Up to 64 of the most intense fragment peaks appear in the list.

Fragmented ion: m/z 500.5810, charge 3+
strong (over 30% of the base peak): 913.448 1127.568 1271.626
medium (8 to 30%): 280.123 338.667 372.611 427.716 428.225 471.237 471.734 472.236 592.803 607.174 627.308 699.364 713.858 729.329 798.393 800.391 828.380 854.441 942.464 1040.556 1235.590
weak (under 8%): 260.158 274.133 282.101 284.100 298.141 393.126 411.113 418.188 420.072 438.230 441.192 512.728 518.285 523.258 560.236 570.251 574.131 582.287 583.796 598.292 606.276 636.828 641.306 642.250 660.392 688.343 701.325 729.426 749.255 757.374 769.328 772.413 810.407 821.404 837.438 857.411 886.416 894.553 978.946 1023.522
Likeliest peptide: EVSGSVSPGTKSEVH [0.99]
Modified residues: none | Error: -3.4 ppm | Intensity explained: 43% | Bonds covered: 8 of 14
Ion assignments: y13 (1271.626), y11 (1127.568), y13-H2O 2+ (627.308), y8 (854.441), y10 (1040.556), b9 (800.391), y12 2+ (592.803), y8 2+ (427.716), y9 2+ (471.237), y12-H2O 2+ (583.796), y7 (757.374), b3-H2O (298.141), y10-NH3 (1023.522), y5-NH3 (582.287)

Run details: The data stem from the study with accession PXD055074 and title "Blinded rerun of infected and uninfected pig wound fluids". organism=Sus scrofa domesticus. Wound fluid from dressings; 500 µg protein in 6 M urea/RapiGest, 30 kDa filtrate kept as peptidome, C18 spin column cleanup; Evosep One, 15 cm C18, 30 samples/day, timsTOF HT DDA-PASEF. Proteins were digested with trypsin. Spectra were acquired on timsTOF HT.